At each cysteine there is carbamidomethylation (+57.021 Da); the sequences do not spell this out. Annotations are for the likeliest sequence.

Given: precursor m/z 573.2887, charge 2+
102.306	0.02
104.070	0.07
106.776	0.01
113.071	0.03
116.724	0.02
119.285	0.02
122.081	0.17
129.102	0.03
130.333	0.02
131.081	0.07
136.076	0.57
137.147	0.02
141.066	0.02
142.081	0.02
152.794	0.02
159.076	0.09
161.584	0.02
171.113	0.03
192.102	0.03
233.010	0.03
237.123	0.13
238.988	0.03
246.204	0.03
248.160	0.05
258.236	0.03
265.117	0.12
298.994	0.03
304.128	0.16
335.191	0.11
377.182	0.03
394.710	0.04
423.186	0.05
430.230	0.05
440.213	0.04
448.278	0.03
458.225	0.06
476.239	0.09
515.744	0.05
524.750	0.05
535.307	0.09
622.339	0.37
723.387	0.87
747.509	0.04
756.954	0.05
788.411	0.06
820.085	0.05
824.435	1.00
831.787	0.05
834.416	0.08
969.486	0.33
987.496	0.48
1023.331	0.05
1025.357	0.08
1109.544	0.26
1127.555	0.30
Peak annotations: 129.10: y(1)-H2O, 131.08: a(2), 136.08: imm. Y, 141.07: b(2)-H2O, 159.08: b(2), 237.12: int TY-CO, 248.16: y(2), 265.12: int TY, 304.13: b(3)-H2O, 335.19: y(3), 423.19: b(4), 448.28: y(4), 535.31: y(5), 622.34: y(6), 723.39: y(7), 824.44: y(8), 969.49: y(9)-H2O, 987.50: y(9)
ID: GTYTTSSLSTK
Est. probability: 0.99
Lower-ranked matches: nothing close
Mods: none
Precursor error: +1.5 ppm
Matched intensity: 69%
From protein: Protein PRRC2C (PRRC2C, Q9Y520)
Protein's organism: Homo sapiens
Order taken from the database: G1-T2, T10-K11

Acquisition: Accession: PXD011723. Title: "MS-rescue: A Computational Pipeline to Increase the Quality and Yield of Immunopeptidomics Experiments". Sample source (organism): Homo sapiens. Immunopeptidomics of the Jurkat T-cell leukemia line, in which HLA class I peptides were isolated after cell lysis with different detergents at concentrations above or below their critical micelle concentration. The data serve to test a computational pipeline that refines peptide-spectrum assignment using the HLA allele binding specificities of the cell line. Experimental condition: strain: Jurkat; material: cells; health: T-cell acute lymphoblastic leukemia; treatment: lysis with Triton X-100; dose: 0.113% (w/v); detergent concentration: high relative to critical micelle concentration; extract: HLA class I immunoprecipitation (W6/32); fraction: pooled even fractions. No protease digestion was performed before the peptides were measured. Instrument for these spectra: Orbitrap Fusion Lumos.